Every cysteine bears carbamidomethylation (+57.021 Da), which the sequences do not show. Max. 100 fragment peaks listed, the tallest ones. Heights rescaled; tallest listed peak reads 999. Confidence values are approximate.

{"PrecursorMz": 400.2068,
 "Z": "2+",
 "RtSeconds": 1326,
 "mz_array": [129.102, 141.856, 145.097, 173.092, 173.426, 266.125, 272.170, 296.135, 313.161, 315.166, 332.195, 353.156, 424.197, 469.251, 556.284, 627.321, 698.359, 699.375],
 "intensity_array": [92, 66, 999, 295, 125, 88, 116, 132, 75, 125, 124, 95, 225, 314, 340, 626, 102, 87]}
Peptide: TAASHQGK
Chance of being right: 99%
Mods: none | Theoretical neutral mass: 798.3984 Da | Explained intensity: 88% | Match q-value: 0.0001 | Residues the ladder does not order: Q6-K8
Interpreted peaks: y3 332.195, y4 469.251, y5 556.284, y6 627.321, y7 698.359, b2 173.092, y1-H2O 129.102, y3-NH3 315.166, a2 145.097, HQ internal 266.125, ASH internal 296.135, SHQ internal 353.156, ASHQ internal 424.197

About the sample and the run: In terms of species, the sample is from Homo sapiens. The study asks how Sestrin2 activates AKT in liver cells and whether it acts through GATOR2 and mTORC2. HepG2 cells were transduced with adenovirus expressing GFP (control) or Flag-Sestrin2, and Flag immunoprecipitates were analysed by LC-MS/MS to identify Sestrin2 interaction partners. Experimental condition: strain: HepG2; material: cell lysate; extract: anti-Flag pull-down; time: 24 h after adenovirus. Proteins were proteolysed with trypsin. Fragmentation by HCD; spectra measured on Orbitrap Fusion.